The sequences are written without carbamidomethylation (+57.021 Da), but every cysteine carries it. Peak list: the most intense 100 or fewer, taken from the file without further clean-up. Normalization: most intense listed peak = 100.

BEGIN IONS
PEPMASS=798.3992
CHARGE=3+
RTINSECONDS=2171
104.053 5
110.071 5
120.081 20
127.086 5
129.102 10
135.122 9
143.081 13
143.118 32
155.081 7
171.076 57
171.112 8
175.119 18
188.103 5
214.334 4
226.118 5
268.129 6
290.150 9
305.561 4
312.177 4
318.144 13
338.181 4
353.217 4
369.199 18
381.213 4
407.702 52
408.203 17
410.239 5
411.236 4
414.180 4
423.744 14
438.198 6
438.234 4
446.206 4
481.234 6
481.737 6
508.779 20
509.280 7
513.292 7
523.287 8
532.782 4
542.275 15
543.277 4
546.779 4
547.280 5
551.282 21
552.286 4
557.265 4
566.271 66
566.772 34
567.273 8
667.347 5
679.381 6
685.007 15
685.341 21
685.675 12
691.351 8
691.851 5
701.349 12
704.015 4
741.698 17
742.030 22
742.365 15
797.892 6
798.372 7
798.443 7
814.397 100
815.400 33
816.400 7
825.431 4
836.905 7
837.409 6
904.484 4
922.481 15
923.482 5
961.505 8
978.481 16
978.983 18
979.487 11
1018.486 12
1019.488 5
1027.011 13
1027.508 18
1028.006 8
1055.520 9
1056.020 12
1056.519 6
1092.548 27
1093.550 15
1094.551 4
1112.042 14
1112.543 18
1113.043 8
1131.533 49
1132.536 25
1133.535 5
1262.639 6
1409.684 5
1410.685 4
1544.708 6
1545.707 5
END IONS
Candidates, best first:
* GLP(+15.99)GPP(+15.99)GIKGPAGMP(+15.99)GFP(+15.99)GM(+15.99)KGHR (confidence 0.90)
Modified residues: oxidation on P3, oxidation on P6, oxidation on P15, oxidation on P18 and oxidation on M20 | Chemical formula: C104H165N31O30S2 | Mass error: -0.9 ppm | Explained intensity: 74% | Bonds covered: 15 of 23 | Protein match: Collagen alpha-1(III) chain (Col3a1, P08121) | Organism: Mus musculus | Observed mass: 2392.176 Da | Order not fixed by the main ion series: G1-L2, G7-I8, G10-M14, G19-K21
Fragment annotation: 104.053 = Imm-M; 110.071 = Imm-H; 120.081 = Imm-F; 127.086 = int(GP-CO); 143.081 = int(P(+15.99)G-CO); 143.118 = a2; 155.081 = int(GP); 171.076 = int(P(+15.99)G); 171.112 = b2; 175.119 = y1; 226.118 = int(GPA); 268.129 = int(P(+15.99)GP); 312.177 = y2; 318.144 = int(P(+15.99)GF); 369.199 = y3; 381.213 = int(LP(+15.99)GP); 407.702 = y7^2+; 408.203 = y7^2+ iso1; 410.239 = a5; 438.198 = int(P(+15.99)GPP(+15.99)G); 438.234 = b5; 446.206 = int(P(+15.99)GM(+15.99)K); 481.234 = y8^2+; 481.737 = y8^2+ iso1; 523.287 = a6; 551.282 = b6; 552.286 = b6 iso1; 566.271 = y10^2+; 566.772 = y10^2+ iso1; 567.273 = y10^2+ iso2; 701.349 = y6; 704.015 = y21^3+; 741.698 = y22^3+; 742.030 = y22^3+ iso1; 742.365 = y22^3+ iso2; 814.397 = y7; 815.400 = y7 iso1; 816.400 = y7 iso2; 836.905 = y16^2+; 837.409 = y16^2+ iso1; 978.481 = y19^2+; 978.983 = y19^2+ iso1; 979.487 = y19^2+ iso2; 1018.486 = y9; 1019.488 = y9 iso1; 1027.011 = y20^2+; 1027.508 = y20^2+ iso1; 1028.006 = y20^2+ iso2; 1055.520 = y21^2+; 1056.020 = y21^2+ iso1; 1056.519 = y21^2+ iso2; 1112.042 = y22^2+; 1112.543 = y22^2+ iso1; 1113.043 = y22^2+ iso2; 1131.533 = y10; 1132.536 = y10 iso1; 1133.535 = y10 iso2; 1544.708 = y15; 1545.707 = y15 iso1

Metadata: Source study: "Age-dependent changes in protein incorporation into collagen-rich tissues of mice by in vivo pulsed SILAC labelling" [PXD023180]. In terms of species, the sample is from Mus musculus. Digestion enzyme: trypsin. Fragment ions were generated by HCD.